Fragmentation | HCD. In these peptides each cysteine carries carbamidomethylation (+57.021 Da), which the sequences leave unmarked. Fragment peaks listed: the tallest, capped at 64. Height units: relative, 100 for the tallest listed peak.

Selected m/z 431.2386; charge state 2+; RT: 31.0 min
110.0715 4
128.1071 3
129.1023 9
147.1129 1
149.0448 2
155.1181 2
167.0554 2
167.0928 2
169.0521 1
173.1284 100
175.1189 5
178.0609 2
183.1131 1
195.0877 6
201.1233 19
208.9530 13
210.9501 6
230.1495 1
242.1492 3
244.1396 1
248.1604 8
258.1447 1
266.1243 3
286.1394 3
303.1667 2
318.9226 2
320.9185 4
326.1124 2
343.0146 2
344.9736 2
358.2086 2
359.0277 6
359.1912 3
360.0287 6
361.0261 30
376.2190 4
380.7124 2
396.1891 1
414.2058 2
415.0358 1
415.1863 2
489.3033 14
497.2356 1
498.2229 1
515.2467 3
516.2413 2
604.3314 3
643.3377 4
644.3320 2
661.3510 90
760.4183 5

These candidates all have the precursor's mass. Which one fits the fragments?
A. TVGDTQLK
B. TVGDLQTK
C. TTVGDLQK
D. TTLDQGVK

Best fit: B
Ion matches (b and y): 8 for A, 10 for B, 4 for C and 3 for D.

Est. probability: 0.99
Peak identities: 147.1129 -> y1; 248.1604 -> y2; 376.2190 -> y3; 489.3033 -> y4; 604.3314 -> y5; 661.3510 -> y6; 760.4183 -> y7; 380.7124 -> y7++; 201.1233 -> b2; 258.1447 -> b3; 129.1023 -> y1-H2O; 358.2086 -> y3-H2O; 359.1912 -> y3-NH3; 643.3377 -> y6-H2O; 183.1131 -> b2-H2O; 173.1284 -> a2; 230.1495 -> a3; 242.1492 -> int. LQ; 286.1394 -> int. GDL